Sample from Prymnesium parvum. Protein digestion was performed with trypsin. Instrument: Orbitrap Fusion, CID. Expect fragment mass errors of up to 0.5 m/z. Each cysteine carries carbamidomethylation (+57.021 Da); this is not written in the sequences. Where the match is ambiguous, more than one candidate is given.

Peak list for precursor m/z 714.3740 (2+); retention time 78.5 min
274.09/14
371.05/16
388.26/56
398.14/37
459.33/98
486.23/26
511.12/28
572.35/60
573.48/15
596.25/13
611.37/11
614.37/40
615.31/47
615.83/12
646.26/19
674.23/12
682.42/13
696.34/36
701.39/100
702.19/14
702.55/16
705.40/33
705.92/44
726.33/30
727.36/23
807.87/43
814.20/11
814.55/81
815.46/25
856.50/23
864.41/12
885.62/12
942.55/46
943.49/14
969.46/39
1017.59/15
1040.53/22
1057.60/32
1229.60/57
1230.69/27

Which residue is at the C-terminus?
Arginine, R.

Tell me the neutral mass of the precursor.
The neutral mass is 1426.733 Da, from (m/z − 1.00728) × 2.

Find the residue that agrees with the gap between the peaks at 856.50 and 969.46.
Gap 112.96: leucine or isoleucine (L/I), residue mass 113.08.

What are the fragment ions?
y2+ +VR	274.09
y3+ +N	388.26
y4+ +A	459.33
y5+ +I	572.35
y6+ +E	701.39
y7+ +L	814.55
y8+ +A	885.62
y9+ +G	942.55
y10+ +D	1057.60
y12+ +GD	1229.60
y12++	615.31
b5+	486.23
b7+ +GA	614.37
b9+ +LE	856.50
b10+ +I	969.46
b11+ +A	1040.53
b7-H2O+	596.25
precursor-H2O++	705.40
y5+ M+1	573.48
y6+ M+1	702.19
y7+ M+1	815.46
y9+ M+1	943.49
y12+ M+1	1230.69

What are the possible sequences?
{"VVGDDGALEIANVR": "firm, 99%"}

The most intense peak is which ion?
That's y6+ at m/z 701.39, in other words the last 6 residues (EIANVR), charge 1+.